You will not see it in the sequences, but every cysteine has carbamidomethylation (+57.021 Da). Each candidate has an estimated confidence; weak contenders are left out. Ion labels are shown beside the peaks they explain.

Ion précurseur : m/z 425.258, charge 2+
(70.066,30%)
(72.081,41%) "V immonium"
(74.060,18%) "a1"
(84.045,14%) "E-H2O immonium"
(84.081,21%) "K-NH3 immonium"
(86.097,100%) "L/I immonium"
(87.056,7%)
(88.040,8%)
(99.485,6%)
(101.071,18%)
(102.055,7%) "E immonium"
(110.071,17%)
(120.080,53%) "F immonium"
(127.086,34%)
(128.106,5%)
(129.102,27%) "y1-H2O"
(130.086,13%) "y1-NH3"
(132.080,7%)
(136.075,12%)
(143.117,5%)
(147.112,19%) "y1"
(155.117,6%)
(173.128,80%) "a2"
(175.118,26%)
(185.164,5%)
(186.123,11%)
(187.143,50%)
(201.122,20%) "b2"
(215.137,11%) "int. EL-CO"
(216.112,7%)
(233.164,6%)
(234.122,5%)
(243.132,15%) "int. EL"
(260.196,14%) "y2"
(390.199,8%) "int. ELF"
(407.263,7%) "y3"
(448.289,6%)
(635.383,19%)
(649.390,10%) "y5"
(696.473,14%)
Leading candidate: TVELFLK
Reliability: 85%
Alternatives: something else (confidence 15%)
Mods: none
Formula: C41H68N8O11
Explained intensity: 61%
Cleavages seen: 4 of 6
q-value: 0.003
Protein: Translation initiation factor eIF2B subunit beta (PTTT1_LOCUS25330, A0A8J9SA42)
Protein positions: 201-207
Taxon: Phaeodactylum tricornutum

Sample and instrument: Biological source: Phaeodactylum tricornutum. Sample details: material: cells. The sample was digested using trypsin. MS used: Q Exactive Plus.